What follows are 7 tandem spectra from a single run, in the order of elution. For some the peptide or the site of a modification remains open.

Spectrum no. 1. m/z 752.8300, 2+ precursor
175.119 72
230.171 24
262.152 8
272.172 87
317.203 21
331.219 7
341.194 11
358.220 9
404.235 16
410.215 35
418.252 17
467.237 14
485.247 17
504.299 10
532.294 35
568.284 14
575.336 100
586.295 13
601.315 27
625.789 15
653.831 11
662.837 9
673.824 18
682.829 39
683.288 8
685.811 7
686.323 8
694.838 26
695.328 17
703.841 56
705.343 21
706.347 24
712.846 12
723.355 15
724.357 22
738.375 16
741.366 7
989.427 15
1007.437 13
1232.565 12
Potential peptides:
1) (tmt)-TSSEEEDS(ph)RR [65%]
2) (tmt)-TS(ph)SEEEDSRR [10%]
3) (tmt)-T(ph)SSEEEDSRR [10%]
Source protein: Inositol hexakisphosphate and diphosphoinositol-pentakisphosphate kinase 2 (PPIP5K2, O43314)
Taxon: Homo sapiens
Peak identities (first sequence):
175.119 72 y1
230.171 24 cleaved tag
262.152 8 ?
272.172 87 ?
317.203 21 ?
331.219 7 b1
341.194 11 ?
358.220 9 ?
404.235 16 ?
410.215 35 ?
418.252 17 b2
467.237 14 ?
485.247 17 ?
504.299 10 ?
532.294 35 ?
568.284 14 ?
575.336 100 ?
586.295 13 ?
601.315 27 ?
625.789 15 ?
653.831 11 ?
662.837 9 ?
673.824 18 ?
682.829 39 ?
683.288 8 ?
685.811 7 ?
686.323 8 ?
694.838 26 ?
695.328 17 ?
703.841 56 precursor-H3PO4²⁺
705.343 21 ?
706.347 24 ?
712.846 12 ?
723.355 15 ?
724.357 22 ?
738.375 16 ?
741.366 7 ?
989.427 15 b7-H2O
1007.437 13 b7
1232.565 12 b9-H3PO4

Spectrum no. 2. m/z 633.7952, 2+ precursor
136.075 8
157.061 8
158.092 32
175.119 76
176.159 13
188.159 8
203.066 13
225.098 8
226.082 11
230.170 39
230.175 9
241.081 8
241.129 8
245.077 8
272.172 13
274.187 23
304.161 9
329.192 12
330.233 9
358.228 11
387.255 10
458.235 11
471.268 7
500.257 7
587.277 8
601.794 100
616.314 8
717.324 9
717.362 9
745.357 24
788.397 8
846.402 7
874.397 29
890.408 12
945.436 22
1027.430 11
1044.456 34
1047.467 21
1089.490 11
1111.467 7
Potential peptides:
1) (tmt)-QEEEEAM(ox)R [90%]
Mass error: -0.2 ppm
Source protein: YTH domain-containing family protein 3 (YTHDF3, Q7Z739)
Taxon: Homo sapiens
Residues whose order the peaks leave open: none
Peak identities:
136.075 8 ?
157.061 8 ?
158.092 32 y1-NH3
175.119 76 y1
176.159 13 ?
188.159 8 ?
203.066 13 ?
225.098 8 ?
226.082 11 ?
230.170 39 cleaved tag
230.175 9 ?
241.081 8 ?
241.129 8 ?
245.077 8 ?
272.172 13 ?
274.187 23 ?
304.161 9 ?
329.192 12 y3-CH4SO
330.233 9 a1
358.228 11 b1
387.255 10 ?
458.235 11 y4-CH4SO
471.268 7 ?
500.257 7 ?
587.277 8 y5-CH4SO
601.794 100 precursor-CH4SO²⁺
616.314 8 b3
717.324 9 ?
717.362 9 a4
745.357 24 b4
788.397 8 ?
846.402 7 a5
874.397 29 b5
890.408 12 ?
945.436 22 b6
1027.430 11 ?
1044.456 34 ?
1047.467 21 ?
1089.490 11 ?
1111.467 7 ?

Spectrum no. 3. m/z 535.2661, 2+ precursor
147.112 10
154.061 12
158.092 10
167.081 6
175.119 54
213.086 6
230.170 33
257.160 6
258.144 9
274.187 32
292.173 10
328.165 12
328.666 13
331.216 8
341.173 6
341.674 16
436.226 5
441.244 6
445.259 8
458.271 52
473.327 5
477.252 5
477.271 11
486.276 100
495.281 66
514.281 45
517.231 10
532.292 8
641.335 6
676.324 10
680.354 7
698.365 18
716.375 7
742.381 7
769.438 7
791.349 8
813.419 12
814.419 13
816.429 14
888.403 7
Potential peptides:
1) (tmt)-TGGS(ph)PSVR [80%]
Peak identities:
147.112 10 ?
154.061 12 ?
158.092 10 y1-NH3
167.081 6 ?
175.119 54 y1
213.086 6 ?
230.170 33 cleaved tag
257.160 6 y2-NH3
258.144 9 ?
274.187 32 y2
292.173 10 ?
328.165 12 ?
328.666 13 ?
331.216 8 b1
341.173 6 ?
341.674 16 ?
436.226 5 ?
441.244 6 y4-NH3
445.259 8 b3
458.271 52 y4
473.327 5 ?
477.252 5 ?
477.271 11 ?
486.276 100 precursor-H3PO4²⁺
495.281 66 ?
514.281 45 b4-H3PO4
517.231 10 ?
532.292 8 ?
641.335 6 y7-H3PO4
676.324 10 ?
680.354 7 ?
698.365 18 b6-H3PO4
716.375 7 ?
742.381 7 ?
769.438 7 ?
791.349 8 ?
813.419 12 ?
814.419 13 ?
816.429 14 ?
888.403 7 ?

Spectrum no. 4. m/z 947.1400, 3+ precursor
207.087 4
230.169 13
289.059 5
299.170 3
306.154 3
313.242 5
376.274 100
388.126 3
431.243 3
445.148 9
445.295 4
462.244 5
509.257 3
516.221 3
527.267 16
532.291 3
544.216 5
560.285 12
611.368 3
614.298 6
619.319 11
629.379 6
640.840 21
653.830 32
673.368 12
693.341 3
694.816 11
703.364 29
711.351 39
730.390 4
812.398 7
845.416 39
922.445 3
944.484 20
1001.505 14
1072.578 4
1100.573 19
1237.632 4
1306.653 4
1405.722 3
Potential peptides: unknown

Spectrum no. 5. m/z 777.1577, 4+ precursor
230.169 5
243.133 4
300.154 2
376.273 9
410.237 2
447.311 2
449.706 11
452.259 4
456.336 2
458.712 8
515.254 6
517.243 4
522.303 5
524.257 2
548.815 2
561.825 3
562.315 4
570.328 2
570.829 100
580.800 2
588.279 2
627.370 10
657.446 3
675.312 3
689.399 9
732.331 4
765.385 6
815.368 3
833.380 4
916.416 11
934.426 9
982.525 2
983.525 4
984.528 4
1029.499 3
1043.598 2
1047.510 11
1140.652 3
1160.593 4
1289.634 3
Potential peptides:
1) (tmt)-TYYSGDLLFSVDILRNVT(ph)DTFK(tmt) [20%]
2) (tmt)-TYYSGDLLFS(ph)VDILRNVTDTFK(tmt) [20%]
3) (tmt)-TYYSGDLLFSVDILRNVTDT(ph)FK(tmt) [15%]
Peak identities (first sequence):
230.169 5 cleaved tag
243.133 4 ?
300.154 2 ?
376.273 9 y1
410.237 2 ?
447.311 2 ?
449.706 11 ?
452.259 4 ?
456.336 2 ?
458.712 8 ?
515.254 6 ?
517.243 4 ?
522.303 5 ?
524.257 2 ?
548.815 2 ?
561.825 3 ?
562.315 4 ?
570.328 2 ?
570.829 100 ?
580.800 2 ?
588.279 2 ?
627.370 10 ?
657.446 3 ?
675.312 3 ?
689.399 9 ?
732.331 4 ?
765.385 6 ?
815.368 3 ?
833.380 4 ?
916.416 11 b6
934.426 9 ?
982.525 2 ?
983.525 4 ?
984.528 4 ?
1029.499 3 b7
1043.598 2 ?
1047.510 11 ?
1140.652 3 ?
1160.593 4 ?
1289.634 3 y8

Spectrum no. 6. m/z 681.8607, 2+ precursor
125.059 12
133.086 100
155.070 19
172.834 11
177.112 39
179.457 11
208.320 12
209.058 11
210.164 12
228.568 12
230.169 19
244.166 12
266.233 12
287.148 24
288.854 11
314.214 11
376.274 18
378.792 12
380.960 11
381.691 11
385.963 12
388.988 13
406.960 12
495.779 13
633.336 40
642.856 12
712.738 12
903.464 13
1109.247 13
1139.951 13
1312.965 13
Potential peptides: none found

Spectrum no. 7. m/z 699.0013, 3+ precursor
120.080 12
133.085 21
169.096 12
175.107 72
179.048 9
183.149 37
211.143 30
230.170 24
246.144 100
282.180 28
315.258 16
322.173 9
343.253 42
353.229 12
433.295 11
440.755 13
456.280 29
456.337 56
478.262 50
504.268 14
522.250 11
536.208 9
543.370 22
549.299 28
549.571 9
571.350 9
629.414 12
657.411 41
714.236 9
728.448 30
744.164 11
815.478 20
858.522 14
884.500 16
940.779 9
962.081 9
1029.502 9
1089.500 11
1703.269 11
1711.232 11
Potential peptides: unidentified

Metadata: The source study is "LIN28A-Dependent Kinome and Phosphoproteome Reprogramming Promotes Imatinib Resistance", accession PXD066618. Derived from Homo sapiens. Sample conditions: material: cells; medium: IMDM with GlutaMAX and 10% fetal bovine serum; extract: pSer/pThr phosphopeptides (Ti4+-IMAC). Protease used: trypsin. The spectra come from Q Exactive Plus, and fragmentation was by HCD.